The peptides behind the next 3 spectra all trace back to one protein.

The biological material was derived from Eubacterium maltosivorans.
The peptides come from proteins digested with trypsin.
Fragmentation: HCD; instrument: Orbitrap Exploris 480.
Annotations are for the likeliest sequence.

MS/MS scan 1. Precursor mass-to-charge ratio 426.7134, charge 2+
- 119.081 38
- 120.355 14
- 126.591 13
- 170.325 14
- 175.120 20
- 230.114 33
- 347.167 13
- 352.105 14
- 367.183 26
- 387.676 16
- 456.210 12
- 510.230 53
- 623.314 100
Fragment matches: y1 +R at 175.120, y3 +GD at 347.167, y4 +Y at 510.230, y5 +L at 623.314, b2 +TQ at 230.114, y6-H2O^2+ at 367.183
What it could be:
#1 TQLYGDR - confident

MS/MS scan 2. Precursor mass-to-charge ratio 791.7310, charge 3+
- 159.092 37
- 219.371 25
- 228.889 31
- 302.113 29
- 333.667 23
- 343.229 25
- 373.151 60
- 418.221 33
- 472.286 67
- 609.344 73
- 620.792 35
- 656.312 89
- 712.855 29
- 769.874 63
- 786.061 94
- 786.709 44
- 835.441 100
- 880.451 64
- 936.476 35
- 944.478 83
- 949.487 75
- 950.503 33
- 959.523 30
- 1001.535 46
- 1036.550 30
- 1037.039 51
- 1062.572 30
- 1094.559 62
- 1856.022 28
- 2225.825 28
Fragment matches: y4 at 472.286, y5 +H at 609.344, y7 +PE at 835.441, y7^2+ at 418.221, y8 +N at 949.487, y9 +L at 1062.572, y15^2+ at 880.451, y16^2+ +Q at 944.478, y18^2+ +AI at 1036.550, b2 +WD at 302.113, b3 +A at 373.151, b10^2+ at 620.792, b11^2+ +A at 656.312, b12^2+ +L at 712.855, b13^2+ +N at 769.874, prec-NH3^3+ at 786.061, W immonium at 159.092
What it could be:
#1 WDAIQAFRDHALNPEHPVTR - confident

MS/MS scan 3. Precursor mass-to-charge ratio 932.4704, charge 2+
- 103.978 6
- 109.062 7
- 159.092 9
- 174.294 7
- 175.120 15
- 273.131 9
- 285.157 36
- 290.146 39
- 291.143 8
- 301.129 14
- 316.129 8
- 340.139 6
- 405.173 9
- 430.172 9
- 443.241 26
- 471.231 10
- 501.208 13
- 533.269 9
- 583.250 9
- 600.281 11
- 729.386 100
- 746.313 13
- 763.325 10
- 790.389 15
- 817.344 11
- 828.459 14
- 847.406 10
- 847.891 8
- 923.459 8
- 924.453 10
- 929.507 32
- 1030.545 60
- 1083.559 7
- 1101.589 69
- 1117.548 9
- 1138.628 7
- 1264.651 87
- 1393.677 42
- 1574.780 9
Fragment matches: y1 +R at 175.120, y2 +D at 290.146, y3 +D at 405.173, y4 +K at 533.269, y6 +PV at 729.386, y7 +V at 828.459, y8 +T at 929.507, y9 +T at 1030.545, y10 +A at 1101.589, y11 +Y at 1264.651, y12 +E at 1393.677, y13^2+ +W at 790.389, y14^2+ +N at 847.406, b3 +VAN at 285.157, b4 +W at 471.231, b5 +E at 600.281, b14 at 1574.780, y10-H2O at 1083.559, b5-NH3 at 583.250, b6-NH3 at 746.313, b7-NH3 at 817.344, b10-H2O at 1117.548, a4 at 443.241, prec-H2O^2+ at 923.459, NW internal at 301.129, WE internal at 316.129, NWE internal at 430.172, ANWE internal at 501.208, W immonium at 159.092
What it could be:
#1 VANWEYATTVPVKDDR - probable

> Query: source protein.
Pyruvate:ferredoxin oxidoreductase (nifJ, A0A4P9C5U9).

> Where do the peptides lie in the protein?
WDAIQAFRDHALNPEHPVTR (197-216), VANWEYATTVPVKDDR (776-791), TQLYGDR (826-832).

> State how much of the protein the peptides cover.
Covered residues: 43/1178 (4%).